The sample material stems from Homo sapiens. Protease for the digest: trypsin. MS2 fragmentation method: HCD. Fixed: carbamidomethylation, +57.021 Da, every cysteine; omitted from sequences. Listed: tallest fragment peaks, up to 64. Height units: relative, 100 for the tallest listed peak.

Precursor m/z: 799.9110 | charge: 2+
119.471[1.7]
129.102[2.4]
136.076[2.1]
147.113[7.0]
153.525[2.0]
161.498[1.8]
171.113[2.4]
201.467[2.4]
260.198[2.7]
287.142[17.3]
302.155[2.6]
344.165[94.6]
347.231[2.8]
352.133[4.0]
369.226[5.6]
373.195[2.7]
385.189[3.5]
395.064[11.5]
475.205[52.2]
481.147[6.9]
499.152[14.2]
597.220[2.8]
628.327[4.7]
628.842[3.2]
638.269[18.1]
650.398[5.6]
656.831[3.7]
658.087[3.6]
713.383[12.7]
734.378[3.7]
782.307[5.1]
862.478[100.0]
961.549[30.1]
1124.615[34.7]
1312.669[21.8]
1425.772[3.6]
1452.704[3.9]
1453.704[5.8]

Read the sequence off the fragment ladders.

Since the precursor at m/z 799.9110 has charge 2+, its neutral mass is 1597.807 Da.

y series, C-terminal end first, starting from the mass of water plus a proton (19.018):
y1 147.113: +128.095 = K
y2 260.198: +113.085 = L/I
y3 347.231: +87.033 = S
y5 650.398: +303.167 = a gap that may be F + R (this step gives no order)
y7 862.478: +212.080 = a gap that may be D + P (this step gives no order)
y8 961.549: +99.071 = V
y9 1124.615: +163.066 = Y
y11 1312.669: +188.054 = a gap that may be G + M (this step gives no order)
y12 1425.772: +113.103 = L/I
Gap from the last y ion to MH+: 173.04 = M with the terminal +42.01

Starting from a proton (1.007), the b series reads from the N-terminus:
b(n) 287.142: +286.135 = a stretch of undetermined residues
b(n) 344.165: +57.023 = G
b(n) 475.205: +131.040 = M
b(n) 638.269: +163.064 = Y
b(n) 1452.704: +814.435 = a stretch of undetermined residues
Delta (MH+ - H2O - last b): 128.10 = K

Together the steps give [Acetyl]-MLGMYV<212.080><303.167>SLK, with each open stretch written as its mass. Leu and Ile weigh the same, so both are written L.

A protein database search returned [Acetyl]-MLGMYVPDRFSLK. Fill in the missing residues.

- PD: calculated 212.080, observed 212.080
- RF: calculated 303.170, observed 303.167
The whole peptide comes to 1597.800 Da, against 1597.807 measured.

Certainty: firm, 99%
Assignments:
y1 147.113
y2 260.198
y3 347.231
y5 650.398
y7 862.478
y8 961.549
y9 1124.615
y10^2 628.327
y11 1312.669
y12 1425.772
y12^2 713.383
b2 287.142
b3 344.165
b4 475.205
b5 638.269
b12 1452.704
y1-H2O 129.102
LG internal 171.113
LGM internal 302.155
GMY internal 352.133
imm. Y 136.076
b12+i 1453.704